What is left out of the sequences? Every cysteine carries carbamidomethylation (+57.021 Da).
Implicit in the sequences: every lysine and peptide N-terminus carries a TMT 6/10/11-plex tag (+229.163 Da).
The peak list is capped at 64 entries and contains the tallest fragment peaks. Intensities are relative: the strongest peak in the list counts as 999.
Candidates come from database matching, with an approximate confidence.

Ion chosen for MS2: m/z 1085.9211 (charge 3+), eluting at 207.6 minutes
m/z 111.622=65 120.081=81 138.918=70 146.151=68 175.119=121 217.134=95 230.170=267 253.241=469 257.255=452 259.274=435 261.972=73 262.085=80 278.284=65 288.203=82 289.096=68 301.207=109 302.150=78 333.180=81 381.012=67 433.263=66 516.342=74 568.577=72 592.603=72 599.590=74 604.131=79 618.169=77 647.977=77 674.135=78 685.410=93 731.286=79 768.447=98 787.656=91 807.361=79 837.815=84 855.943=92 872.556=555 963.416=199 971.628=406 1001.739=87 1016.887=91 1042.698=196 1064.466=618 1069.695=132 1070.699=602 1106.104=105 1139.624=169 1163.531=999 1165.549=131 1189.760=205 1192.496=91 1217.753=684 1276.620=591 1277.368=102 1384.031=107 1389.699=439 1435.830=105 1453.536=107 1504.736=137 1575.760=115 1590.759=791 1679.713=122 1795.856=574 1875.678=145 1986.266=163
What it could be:
1. AVKDVVFPFGFSNLIVTCQEEEIR | 99%
Error: -0.0 ppm
Intensity explained: 54%
Backbone bonds with an ion: 13 of 23
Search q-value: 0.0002
Neutral mass: 3254.741 Da
Stretches of unproven order: V2-D4, P8-F11, S12-N13, C18-E22
Interpreted peaks: 120.081 is F immonium | 175.119 is y1 | 230.170 is cleaved tag | 262.085 is internal-TC | 288.203 is y2 | 289.096 is internal-CQ | 301.207 is b1 | 302.150 is internal-PFG | 872.556 is b4 | 963.416 is y7 | 971.628 is b5 | 1042.698 is a6 | 1064.466 is y8 | 1070.699 is b6 | 1163.531 is y9 | 1217.753 is b7 | 1276.620 is y10 | 1389.699 is y11 | 1590.759 is y13

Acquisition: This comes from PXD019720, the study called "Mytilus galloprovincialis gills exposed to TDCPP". Organism(s): Mytilus galloprovincialis. Conditions of this sample: run type: fraction series; material: gills; mixed conditions: control, solvent control (acetone) and TDCPP 10 µg/L at 7 and 28 days; extract: high pH reversed-phase peptide fraction; fraction: fraction 7. The proteins had been digested by trypsin. Spectra were acquired on LTQ Orbitrap Elite.